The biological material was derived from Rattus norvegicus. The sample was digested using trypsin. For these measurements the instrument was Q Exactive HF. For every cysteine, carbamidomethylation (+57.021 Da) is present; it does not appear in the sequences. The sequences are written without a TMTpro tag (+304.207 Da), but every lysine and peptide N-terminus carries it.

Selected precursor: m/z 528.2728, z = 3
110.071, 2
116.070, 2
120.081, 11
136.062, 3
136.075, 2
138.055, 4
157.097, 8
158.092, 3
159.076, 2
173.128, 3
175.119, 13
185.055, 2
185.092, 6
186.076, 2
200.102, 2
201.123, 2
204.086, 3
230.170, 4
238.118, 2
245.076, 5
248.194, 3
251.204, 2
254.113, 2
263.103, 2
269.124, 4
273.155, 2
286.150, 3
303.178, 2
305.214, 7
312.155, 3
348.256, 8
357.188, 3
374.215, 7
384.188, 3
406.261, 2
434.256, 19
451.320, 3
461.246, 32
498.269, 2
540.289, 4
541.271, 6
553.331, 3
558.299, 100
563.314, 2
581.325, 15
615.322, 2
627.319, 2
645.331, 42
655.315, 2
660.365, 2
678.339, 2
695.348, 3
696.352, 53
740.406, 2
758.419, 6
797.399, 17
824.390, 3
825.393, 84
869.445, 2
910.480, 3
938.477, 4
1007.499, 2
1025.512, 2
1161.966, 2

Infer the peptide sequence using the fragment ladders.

The precursor ion (m/z 528.2728, charge 3+) has a neutral mass of 1581.797 Da.

Starting from water plus a proton (19.018), the y series reads from the C-terminus:
y1 175.119: +156.101 = R
y2 303.178: +128.059 = Q
y3 374.215: +71.037 = A
y4 461.246: +87.031 = S
y5 558.299: +97.053 = P
y6 645.331: +87.032 = S
y7 758.419: +113.088 = L/I
Subtracting the last y ion from MH+: 824.38 = residues not identified by this step

Reading from the N-terminal end, the b series starts at a proton (1.007):
b1 434.256: +433.249 = E with the terminal +304.21
b2 581.325: +147.069 = F
b3 696.352: +115.027 = D
b4 825.393: +129.041 = E
b5 938.477: +113.084 = L/I
b6 1025.512: +87.035 = S

Spectrum assigned to EFDELSPSAQR (calc. 1581.796 Da). The masses do not tell L from I, so that choice is not read from the ladders.

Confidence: 99%
Identified fragments:
- imm F, 120.081
- int. SP-CO, 157.097
- y1-NH3, 158.092
- int. SA, 159.076
- int. LS-CO, 173.128
- y1, 175.119
- int. SP, 185.092
- int. AQ, 200.102
- int. LS, 201.123
- int. DE, 245.076
- int. FD, 263.103
- y2-NH3, 286.150
- y2, 303.178
- tag ion, 305.214
- y3-NH3, 357.188
- y3, 374.215
- int. PSAQ, 384.188
- a1, 406.261
- b1, 434.256
- y4, 461.246
- y5-H2O, 540.289
- y5-NH3, 541.271
- a2, 553.331
- y5, 558.299
- b2-H2O, 563.314
- b2, 581.325
- y6-H2O, 627.319
- y6, 645.331
- b3-H2O, 678.339
- b3, 696.352
- y7-H2O, 740.406
- y7, 758.419
- a4, 797.399
- b4, 825.393
- y8-H2O, 869.445
- a5, 910.480
- b5, 938.477
- b6-H2O, 1007.499
- b6, 1025.512